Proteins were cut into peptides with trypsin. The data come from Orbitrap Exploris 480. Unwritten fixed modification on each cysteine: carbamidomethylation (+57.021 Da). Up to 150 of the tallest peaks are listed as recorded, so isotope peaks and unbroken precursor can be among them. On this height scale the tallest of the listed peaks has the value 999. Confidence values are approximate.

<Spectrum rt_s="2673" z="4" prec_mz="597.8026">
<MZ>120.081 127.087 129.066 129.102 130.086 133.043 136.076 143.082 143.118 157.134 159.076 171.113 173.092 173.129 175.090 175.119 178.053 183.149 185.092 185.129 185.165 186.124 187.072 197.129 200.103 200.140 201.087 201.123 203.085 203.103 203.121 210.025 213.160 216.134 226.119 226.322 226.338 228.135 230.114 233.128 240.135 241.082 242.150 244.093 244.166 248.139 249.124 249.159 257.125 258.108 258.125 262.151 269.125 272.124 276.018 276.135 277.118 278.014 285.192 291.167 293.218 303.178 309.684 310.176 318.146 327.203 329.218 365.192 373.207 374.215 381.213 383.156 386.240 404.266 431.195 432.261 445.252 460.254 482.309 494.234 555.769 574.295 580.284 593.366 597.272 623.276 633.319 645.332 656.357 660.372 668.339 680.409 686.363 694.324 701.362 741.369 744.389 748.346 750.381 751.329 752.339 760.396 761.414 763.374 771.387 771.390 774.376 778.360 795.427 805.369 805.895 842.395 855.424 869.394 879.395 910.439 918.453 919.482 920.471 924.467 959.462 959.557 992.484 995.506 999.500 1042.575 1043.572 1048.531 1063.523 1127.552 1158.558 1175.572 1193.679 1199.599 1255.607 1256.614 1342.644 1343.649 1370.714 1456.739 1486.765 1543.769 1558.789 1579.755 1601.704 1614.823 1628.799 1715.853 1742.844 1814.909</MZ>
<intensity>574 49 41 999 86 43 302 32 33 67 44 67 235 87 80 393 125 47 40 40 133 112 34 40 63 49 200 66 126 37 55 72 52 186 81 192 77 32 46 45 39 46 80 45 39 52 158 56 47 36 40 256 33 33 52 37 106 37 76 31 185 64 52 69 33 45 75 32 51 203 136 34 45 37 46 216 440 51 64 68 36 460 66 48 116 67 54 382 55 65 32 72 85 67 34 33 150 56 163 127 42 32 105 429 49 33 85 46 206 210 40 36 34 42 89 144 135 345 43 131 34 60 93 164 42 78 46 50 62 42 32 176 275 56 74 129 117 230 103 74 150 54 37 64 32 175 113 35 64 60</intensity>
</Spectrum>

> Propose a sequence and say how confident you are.
SKLGPYNEELRAQQEAEAAQR (very high)

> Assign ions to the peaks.
immonium Y at 136.076; y1 at 175.119; b2 at 216.134; b5^2 at 242.150; internal AEA at 272.124; y2 at 303.178; internal GPY at 318.146; b3 at 329.218; y3 at 374.215; b4 at 386.240; y4 at 445.252; y5 at 574.295; y6 at 645.332; y13^2 at 750.381; b7 at 760.396; y7 at 774.376; y14-H2O^2 at 805.895; y12 at 1370.714; b13 at 1486.765; b14 at 1614.823; y14 at 1628.799; y15 at 1742.844; b16 at 1814.909
Looks chimeric with: NLHQSNFSLSGAQIDDNNPRR (4+, m/z 596.54): b2 at 228.135; b3 at 365.192; b5 at 580.284; y5 at 656.357; b6 at 694.324; y6 at 771.387; y8 at 999.500; y9 at 1127.552; y11 at 1255.607; y12 at 1342.644